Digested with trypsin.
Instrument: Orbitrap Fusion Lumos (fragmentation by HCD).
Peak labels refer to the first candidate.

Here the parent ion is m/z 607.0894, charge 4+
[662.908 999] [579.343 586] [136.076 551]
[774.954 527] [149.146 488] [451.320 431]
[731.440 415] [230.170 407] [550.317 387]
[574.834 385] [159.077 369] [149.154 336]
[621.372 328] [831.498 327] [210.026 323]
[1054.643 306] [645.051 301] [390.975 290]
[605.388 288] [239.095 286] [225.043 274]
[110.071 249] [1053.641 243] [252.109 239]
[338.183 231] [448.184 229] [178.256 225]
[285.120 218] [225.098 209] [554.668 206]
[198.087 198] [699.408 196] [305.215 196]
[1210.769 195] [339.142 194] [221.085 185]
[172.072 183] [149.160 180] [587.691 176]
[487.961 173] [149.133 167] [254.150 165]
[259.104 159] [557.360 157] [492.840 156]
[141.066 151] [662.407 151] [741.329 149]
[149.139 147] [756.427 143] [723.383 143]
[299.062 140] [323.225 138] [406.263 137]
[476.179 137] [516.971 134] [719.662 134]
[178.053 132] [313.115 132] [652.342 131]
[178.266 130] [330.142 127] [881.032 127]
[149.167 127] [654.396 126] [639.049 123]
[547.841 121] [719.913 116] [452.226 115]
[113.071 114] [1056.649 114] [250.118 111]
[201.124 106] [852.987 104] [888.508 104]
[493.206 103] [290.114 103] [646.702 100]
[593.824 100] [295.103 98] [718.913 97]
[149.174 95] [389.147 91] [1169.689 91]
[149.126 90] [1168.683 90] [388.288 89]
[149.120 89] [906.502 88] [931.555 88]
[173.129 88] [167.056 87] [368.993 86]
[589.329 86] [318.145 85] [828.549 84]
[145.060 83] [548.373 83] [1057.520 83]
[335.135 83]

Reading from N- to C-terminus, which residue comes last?
That is lysine (K).

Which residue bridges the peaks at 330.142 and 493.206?
A residue mass of 163.063, that of tyrosine (Y), matches the observed gap of 163.064.

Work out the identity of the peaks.
imm. H 110.07, imm. Y 136.08, b2-H2O 141.07, b2 159.08, b3-H2O 198.09, SGN internal 259.10, intact tag 305.22, b4-NH3 313.12, b4 330.14, GNY internal 335.14, ISH internal 338.18, SHN internal 339.14, y1 451.32, ISHN internal 452.23, b5-NH3 476.18, y7^3+ 487.96, y3^2+ 492.84, b5 493.21, y8^3+ 516.97, y9^3+ 554.67, y4^2+ 557.36, y10^3+ 587.69, y16^4+ 589.33, y11^3+ 621.37, y12^3+ 645.05, y6-NH3^2+ 654.40, y6^2+ 662.91, y13^3+ 699.41, y7^2+ 731.44, y15^3+ 756.43, y8^2+ 774.95, y9^2+ 831.50, y10^2+ 881.03, y11^2+ 931.56, y5 1210.77

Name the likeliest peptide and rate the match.
  ASGNYATVISHNPETK(tmtpro)K(tmtpro) - 0.99